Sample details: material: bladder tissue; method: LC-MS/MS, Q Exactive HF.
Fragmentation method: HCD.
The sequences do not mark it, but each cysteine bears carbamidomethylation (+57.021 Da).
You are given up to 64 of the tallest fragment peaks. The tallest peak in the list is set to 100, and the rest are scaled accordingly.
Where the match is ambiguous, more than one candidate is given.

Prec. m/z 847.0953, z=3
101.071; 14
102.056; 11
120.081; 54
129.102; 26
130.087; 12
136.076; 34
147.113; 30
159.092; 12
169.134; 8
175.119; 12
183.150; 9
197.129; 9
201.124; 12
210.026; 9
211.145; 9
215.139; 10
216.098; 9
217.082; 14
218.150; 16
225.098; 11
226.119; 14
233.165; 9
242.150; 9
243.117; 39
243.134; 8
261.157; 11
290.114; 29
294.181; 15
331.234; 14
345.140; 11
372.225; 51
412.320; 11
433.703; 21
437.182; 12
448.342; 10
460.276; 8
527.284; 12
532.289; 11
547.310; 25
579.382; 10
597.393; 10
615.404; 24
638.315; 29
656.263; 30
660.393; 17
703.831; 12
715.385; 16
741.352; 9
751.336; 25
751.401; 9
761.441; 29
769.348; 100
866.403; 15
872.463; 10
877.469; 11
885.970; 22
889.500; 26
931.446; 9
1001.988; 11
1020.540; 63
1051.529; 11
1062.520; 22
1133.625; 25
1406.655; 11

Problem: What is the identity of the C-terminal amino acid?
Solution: Lysine, written K.

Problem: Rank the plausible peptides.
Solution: SHTNTDLPPVSEQIMQTLSELAK (prob. 0.99)

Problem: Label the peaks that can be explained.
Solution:
101.07 → Q immonium
102.06 → E immonium
129.10 → y1-H2O
130.09 → y1-NH3
147.11 → y1
169.13 → int(PV-CO)
183.15 → int(LP-CO)
197.13 → int(PV)
201.12 → y2-NH3
211.15 → int(LP)
215.14 → int(TL)
216.10 → int(TN)
217.08 → int(TD)
218.15 → y2
225.10 → b2
242.15 → int(QI)
243.13 → int(EL)
294.18 → int(PPV)
331.23 → y3
345.14 → int(SEQ)
433.70 → b8(2+)
460.28 → y4
547.31 → y5
638.32 → int(PPVSEQ)
656.26 → b6
660.39 → y6
703.83 → b13(2+)
741.35 → a7
751.34 → b7-H2O
761.44 → y7
769.35 → b7
866.40 → b8
885.97 → y16(2+)
889.50 → y8
931.45 → b17-H2O(2+)
1020.54 → y9
1062.52 → b10
1133.63 → y10
1406.66 → b13

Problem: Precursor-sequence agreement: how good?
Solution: Expected m/z 847.0951; deviation +0.2 ppm.

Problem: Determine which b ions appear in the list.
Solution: b2, b6, b7, b8, b10 and b13.

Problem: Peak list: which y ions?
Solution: y1, y2, y3, y4, y5, y6, y7, y8, y9, y10 and y16.

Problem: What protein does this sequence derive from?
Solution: Exocyst complex component 4 (EXOC4, Q96A65), residues 743 to 765.